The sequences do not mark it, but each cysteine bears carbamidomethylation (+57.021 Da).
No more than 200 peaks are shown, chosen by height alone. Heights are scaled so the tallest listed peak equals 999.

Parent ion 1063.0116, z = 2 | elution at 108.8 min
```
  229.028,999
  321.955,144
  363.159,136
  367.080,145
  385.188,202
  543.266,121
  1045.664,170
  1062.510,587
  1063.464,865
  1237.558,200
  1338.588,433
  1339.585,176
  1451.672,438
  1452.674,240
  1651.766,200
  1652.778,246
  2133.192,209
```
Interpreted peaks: y10 at 1237.558 | y11 at 1338.588 | y12 at 1451.672 | y14 at 1651.766 | b4-18 at 385.188 | b6-18 at 543.266 | y11 M+1 at 1339.585 | y12 M+1 at 1452.674 | y14 M+1 at 1652.778
Shortlist:
  AMSIASILTNTMEELEESR (confidence 0.60)
  other (confidence 0.40)
Measured neutral mass: 2124.009 Da

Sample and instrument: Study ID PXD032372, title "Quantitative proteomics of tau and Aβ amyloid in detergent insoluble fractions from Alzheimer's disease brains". Sample: Homo sapiens. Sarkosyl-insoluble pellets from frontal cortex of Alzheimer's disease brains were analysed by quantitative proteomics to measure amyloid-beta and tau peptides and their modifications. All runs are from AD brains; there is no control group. Proteolytic enzyme: trypsin. The fragmentation method was HCD, and the measurements were made on Orbitrap Eclipse.